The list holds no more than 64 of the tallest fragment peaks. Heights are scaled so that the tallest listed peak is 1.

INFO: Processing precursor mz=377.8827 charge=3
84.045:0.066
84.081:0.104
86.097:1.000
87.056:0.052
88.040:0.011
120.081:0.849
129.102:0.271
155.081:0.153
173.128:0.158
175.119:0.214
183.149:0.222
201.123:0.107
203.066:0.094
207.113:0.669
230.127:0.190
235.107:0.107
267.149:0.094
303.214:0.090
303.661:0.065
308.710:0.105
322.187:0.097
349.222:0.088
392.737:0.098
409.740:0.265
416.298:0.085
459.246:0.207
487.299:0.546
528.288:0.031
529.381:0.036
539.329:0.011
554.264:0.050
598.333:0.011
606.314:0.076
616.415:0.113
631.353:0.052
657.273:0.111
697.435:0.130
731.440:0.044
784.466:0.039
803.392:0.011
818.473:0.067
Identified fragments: 303.21 (y2), 416.30 (y3), 529.38 (y4), 616.42 (y5), 308.71 (y5(2+)), 731.44 (y6), 818.47 (y7), 409.74 (y7(2+)), 129.10 (y1-H2O), 84.05 (immonium E-H2O), 84.08 (immonium K-NH3), 86.10 (immonium L/I), 88.04 (immonium D)
Interpretation: EAISDSLLRK [99%]
Theoretical neutral mass: 1130.6295 Da
Matched intensity: 33%
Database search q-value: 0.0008
Protein: ATP-dependent RNA helicase DHX33 (Dhx33, Q80VY9)
Measured neutral mass: 1130.626 Da
Residues the ladder does not order: E1-I3, R9-K10

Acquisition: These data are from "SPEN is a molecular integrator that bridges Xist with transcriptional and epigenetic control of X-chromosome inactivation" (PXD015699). Organism of origin: Mus musculus. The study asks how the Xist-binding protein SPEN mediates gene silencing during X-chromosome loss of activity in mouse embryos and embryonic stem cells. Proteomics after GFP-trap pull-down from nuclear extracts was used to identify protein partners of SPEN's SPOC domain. Experimental condition: material: nuclear extract; extract: GFP-trap immunoprecipitate. Cleavage enzyme: trypsin. The mass spectrometer used was Q Exactive HF-X, with HCD as the fragmentation method.